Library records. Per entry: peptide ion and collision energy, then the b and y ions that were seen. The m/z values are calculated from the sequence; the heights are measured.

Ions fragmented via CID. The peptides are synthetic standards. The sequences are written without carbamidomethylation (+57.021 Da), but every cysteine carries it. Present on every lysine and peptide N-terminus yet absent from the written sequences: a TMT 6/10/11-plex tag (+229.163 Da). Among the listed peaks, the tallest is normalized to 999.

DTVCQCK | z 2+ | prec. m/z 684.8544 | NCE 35
[
345.197 : 649 <b_1>
376.276 : 300 <y_1>
412.701 : 20 <y_4^2+>
446.245 : 330 <b_2>
462.236 : 30 <y_5^2+>
536.306 : 450 <y_2>
545.313 : 639 <b_3>
664.365 : 529 <y_3>
705.344 : 260 <b_4>
824.396 : 999 <y_4>
833.402 : 130 <b_5>
923.464 : 589 <y_5>
993.433 : 360 <b_6>
1024.512 : 989 <y_6>
]

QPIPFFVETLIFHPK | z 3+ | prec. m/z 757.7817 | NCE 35
[
305.697 : 40 <y_3^2+>
358.229 : 90 <b_1>
376.276 : 120 <y_1>
379.232 : 30 <y_4^2+>
435.774 : 20 <y_5^2+>
455.282 : 20 <b_2>
473.328 : 999 <y_2>
492.316 : 20 <y_6^2+>
542.839 : 30 <y_7^2+>
568.366 : 240 <b_3>
607.361 : 10 <y_8^2+>
610.387 : 210 <y_3>
730.429 : 10 <y_10^2+>
812.487 : 80 <b_5>
852.490 : 30 <y_12^2+>
870.540 : 120 <y_5>
900.008 : 280 <b_13^2+>
948.535 : 20 <b_14^2+>
957.558 : 190 <y_14^2+>
959.555 : 160 <b_6>
983.624 : 30 <y_6>
1058.624 : 90 <b_7>
1084.672 : 20 <y_7>
1187.666 : 40 <b_8>
1213.714 : 20 <y_8>
1288.714 : 20 <b_9>
1401.798 : 30 <b_10>
1514.882 : 40 <b_11>
1661.950 : 60 <b_12>
]

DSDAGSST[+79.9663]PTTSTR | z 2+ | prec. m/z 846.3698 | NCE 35
[
345.197 : 50 <b_1>
363.199 : 50 <y_3>
432.229 : 20 <b_2>
464.246 : 40 <y_4>
547.256 : 280 <b_3>
618.293 : 40 <b_4>
662.347 : 999 <y_6>
675.315 : 20 <b_5>
762.347 : 40 <b_6>
849.379 : 10 <b_7>
930.393 : 10 <y_8>
1017.425 : 20 <y_9>
1030.393 : 30 <b_8>
1074.446 : 20 <y_10>
1127.446 : 20 <b_9>
1145.483 : 110 <y_11>
1347.542 : 20 <y_13>
]

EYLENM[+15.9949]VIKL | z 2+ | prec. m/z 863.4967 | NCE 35
[
359.213 : 340 <b_1>
489.360 : 574 <y_2>
522.276 : 351 <b_2>
602.444 : 361 <y_3>
635.360 : 404 <b_3>
684.394 : 21 <y_9^2+>
701.512 : 213 <y_4>
764.403 : 574 <b_4>
797.949 : 999 <b_9^2+>
848.548 : 64 <y_5>
878.446 : 255 <b_5>
962.591 : 340 <y_6>
1025.481 : 128 <b_6>
1091.633 : 213 <y_7>
1124.550 : 223 <b_7>
1204.717 : 138 <y_8>
1237.634 : 319 <b_8>
1367.781 : 159 <y_9>
]

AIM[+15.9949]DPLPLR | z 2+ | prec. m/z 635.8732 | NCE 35
[
385.256 : 10 <y_3>
414.291 : 10 <b_2>
595.393 : 999 <y_5>
676.354 : 490 <b_4>
886.491 : 20 <b_6>
]

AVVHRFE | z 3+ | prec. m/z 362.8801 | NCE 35
[
148.060 : 38 <y_1>
295.129 : 986 <y_2>
301.207 : 115 <b_1>
318.705 : 346 <b_4^2+>
344.182 : 192 <y_5^2+>
393.716 : 26 <y_6^2+>
396.756 : 269 <b_5^2+>
400.276 : 999 <b_2>
451.230 : 474 <y_3>
470.290 : 102 <b_6^2+>
499.344 : 563 <b_3>
588.289 : 640 <y_4>
687.357 : 26 <y_5>
]